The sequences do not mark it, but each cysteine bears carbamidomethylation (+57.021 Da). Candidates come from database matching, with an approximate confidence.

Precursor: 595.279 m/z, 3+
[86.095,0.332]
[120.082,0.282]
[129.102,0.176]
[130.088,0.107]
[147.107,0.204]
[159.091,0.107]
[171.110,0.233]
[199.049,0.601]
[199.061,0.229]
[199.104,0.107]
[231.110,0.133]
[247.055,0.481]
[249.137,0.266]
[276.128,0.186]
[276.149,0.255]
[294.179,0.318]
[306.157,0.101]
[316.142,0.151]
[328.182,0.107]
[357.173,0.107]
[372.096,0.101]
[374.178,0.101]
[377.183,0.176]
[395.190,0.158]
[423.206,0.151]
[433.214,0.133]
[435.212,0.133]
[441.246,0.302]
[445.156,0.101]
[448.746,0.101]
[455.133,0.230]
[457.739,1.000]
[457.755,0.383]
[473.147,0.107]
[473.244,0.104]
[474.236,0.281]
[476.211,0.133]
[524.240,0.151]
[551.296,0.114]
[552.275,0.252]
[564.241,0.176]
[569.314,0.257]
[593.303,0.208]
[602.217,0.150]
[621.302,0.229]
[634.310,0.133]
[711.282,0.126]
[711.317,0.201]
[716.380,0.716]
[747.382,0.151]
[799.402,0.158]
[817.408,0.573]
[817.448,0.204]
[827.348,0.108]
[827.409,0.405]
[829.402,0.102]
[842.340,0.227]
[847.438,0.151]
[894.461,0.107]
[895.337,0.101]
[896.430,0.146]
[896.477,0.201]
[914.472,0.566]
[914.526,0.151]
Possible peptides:
1. VLMEIQDLMFEEMR	0.90
Chemical formula: C77H126N18O24S3
Calculated mass: 1782.8354 Da
Intensity explained: 11%
Bond coverage: 6 of 13
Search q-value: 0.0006
Organism: Homo sapiens
Peak assignments:
mz,ion
86.10,Imm-L/I
120.08,Imm-F
306.16,y2
473.24,b4
564.24,y4
711.32,y5
829.40,b7
842.34,y6

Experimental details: The specimen is from Homo sapiens. Sample conditions: material: induced pluripotent stem cells; strain: 32R1-P32. Proteolysis was carried out with trypsin. The mass spectrometer was TripleTOF 5600.